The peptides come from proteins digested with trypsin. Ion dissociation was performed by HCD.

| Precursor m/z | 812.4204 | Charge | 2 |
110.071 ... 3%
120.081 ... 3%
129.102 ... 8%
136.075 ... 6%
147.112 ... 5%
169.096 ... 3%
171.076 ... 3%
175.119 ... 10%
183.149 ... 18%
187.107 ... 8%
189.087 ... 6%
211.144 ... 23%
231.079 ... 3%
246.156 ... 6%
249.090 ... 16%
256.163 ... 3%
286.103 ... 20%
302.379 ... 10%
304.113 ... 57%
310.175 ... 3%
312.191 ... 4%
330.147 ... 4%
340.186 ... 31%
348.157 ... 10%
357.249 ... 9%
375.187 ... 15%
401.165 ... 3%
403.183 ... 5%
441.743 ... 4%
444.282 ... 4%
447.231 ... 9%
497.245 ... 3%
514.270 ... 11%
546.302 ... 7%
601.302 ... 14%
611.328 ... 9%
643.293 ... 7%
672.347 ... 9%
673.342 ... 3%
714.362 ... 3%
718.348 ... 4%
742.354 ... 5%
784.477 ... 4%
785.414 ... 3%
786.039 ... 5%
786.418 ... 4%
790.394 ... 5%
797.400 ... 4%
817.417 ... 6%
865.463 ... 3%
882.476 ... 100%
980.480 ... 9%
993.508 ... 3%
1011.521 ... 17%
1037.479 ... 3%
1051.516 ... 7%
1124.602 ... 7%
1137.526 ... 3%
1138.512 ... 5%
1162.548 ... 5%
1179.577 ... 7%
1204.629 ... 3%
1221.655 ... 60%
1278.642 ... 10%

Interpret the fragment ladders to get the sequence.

Precursor (2+) at m/z 812.4204: neutral mass 1622.826 Da.

y series, C-terminal residue first, counted from water plus a proton (19.018):
y1 175.119: +156.101 = R
y? 514.270: +339.151 = residues left unassigned
y? 601.302: +87.032 = S
y? 672.347: +71.045 = A
y? 785.414: +113.067 = L/I
y? 882.476: +97.062 = P
y? 1011.521: +129.045 = E
y? 1124.602: +113.081 = L/I
y? 1221.655: +97.053 = P
Step from the last y ion to MH+: 402.18 = residues left unassigned

Series: b; read from: N-terminus; start: a proton (1.007):
b2 189.087: +188.080 = a gap that may be G + M, or S + T (this step gives no order)
b3 304.113: +115.026 = D
b4 403.183: +99.070 = V
b? 742.354: +339.171 = residues left unassigned

What the steps support is <188.080>DVPLEPLAS<339.151>R; they leave the rest open. L stands for leucine or isoleucine, which have the same mass.

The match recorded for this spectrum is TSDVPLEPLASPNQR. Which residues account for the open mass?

TS accounts for the 188.080 gap (calc. 188.080).
PNQ accounts for the 339.151 gap (calc. 339.154).
Calculated mass 1622.826 Da; observed 1622.826 Da.

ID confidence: high, 99%
Fragment ions:
175.119	y1
514.270	y4
601.302	y5
672.347	y6
785.414	y7
882.476	y8
441.743	y8^2
1011.521	y9
1124.602	y10
1221.655	y11
611.328	y11^2
189.087	b2
304.113	b3
403.183	b4
742.354	b7
497.245	y4-NH3
865.463	y8-NH3
993.508	y9-H2O
1204.629	y11-NH3
171.076	b2-H2O
286.103	b3-H2O
375.187	a4
714.362	a7
183.149	internal-PL-CO
211.144	internal-PL
340.186	internal-PLE
673.342	y6 isotope
Likely interfering peptide: M(ox)TVVQAYVGDVHYK (2+, m/z 813.40): y1 147.112, b2 249.090, y2 310.175, b3 348.157, b4 447.231, y4 546.302, y6 718.348, y7 817.417, y8 980.480, y9 1051.516, b11 1179.577, y11 1278.642